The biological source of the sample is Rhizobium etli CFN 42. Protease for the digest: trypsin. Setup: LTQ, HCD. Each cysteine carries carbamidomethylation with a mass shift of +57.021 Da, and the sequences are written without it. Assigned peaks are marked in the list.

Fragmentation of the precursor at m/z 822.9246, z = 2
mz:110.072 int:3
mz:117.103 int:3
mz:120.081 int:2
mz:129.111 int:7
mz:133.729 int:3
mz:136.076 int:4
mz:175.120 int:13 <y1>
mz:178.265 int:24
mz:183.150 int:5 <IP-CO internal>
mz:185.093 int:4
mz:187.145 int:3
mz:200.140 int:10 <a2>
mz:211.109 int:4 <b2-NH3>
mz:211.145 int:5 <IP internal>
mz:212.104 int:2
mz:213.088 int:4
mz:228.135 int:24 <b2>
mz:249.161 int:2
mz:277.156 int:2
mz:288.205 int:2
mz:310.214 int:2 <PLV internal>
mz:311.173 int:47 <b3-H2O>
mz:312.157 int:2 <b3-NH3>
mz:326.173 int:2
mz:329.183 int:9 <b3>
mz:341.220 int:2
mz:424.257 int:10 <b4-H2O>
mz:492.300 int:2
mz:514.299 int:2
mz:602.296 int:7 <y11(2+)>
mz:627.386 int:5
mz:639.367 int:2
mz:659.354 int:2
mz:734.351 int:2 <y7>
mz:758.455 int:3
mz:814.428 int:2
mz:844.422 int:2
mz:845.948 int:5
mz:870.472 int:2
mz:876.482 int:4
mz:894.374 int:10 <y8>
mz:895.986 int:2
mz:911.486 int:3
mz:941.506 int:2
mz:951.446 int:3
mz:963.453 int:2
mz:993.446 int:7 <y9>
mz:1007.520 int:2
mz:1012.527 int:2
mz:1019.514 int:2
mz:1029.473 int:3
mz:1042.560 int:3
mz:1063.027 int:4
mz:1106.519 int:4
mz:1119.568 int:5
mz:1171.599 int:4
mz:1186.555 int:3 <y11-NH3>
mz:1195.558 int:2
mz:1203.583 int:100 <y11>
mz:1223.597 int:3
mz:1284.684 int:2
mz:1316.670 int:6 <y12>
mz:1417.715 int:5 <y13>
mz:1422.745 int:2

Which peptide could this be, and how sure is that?
NLTIPLVCTGAQSDR, 0.99
Looks chimeric with: VQLSSCVPATHLETAGADLPIER (3+), giving b3 341.220, y4 514.299, y5 627.386, y8 870.472, y9 941.506, y10 1042.560, y11 1171.599, y12 1284.684